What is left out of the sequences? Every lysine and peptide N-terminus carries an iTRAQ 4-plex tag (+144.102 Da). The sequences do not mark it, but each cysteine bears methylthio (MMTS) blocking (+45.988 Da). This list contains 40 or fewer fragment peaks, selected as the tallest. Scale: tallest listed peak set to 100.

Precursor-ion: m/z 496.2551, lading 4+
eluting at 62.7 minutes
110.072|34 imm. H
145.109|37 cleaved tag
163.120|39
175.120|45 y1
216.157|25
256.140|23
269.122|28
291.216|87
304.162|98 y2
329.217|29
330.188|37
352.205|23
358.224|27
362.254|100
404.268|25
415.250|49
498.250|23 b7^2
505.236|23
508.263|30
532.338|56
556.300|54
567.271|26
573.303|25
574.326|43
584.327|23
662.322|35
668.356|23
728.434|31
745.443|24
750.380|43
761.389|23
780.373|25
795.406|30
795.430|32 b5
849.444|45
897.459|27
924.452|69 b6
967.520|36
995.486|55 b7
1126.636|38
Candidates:
  HREVEEAVQVELDER, 0.90
Theoretical neutral mass: 1980.9987 Da | Precursor error: -3.7 ppm | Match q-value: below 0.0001 | Source protein: Polyamine aminopropyltransferase (speE, A0A2W1K744) | Species: Acidithiobacillus ferrooxidans | Stretches of unproven order: H1-E5, V8-D13

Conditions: Organism of origin: Acidithiobacillus ferrooxidans ATCC 53993. Recorded for this sample: strain: ATCC 53993; material: cells; itraq mix: control (114), adapted to 100 mM CdSO4 (115), 60 min shock in 75 mM CdSO4 (116). Proteins were cut into peptides with trypsin. Data were collected on TripleTOF 5600.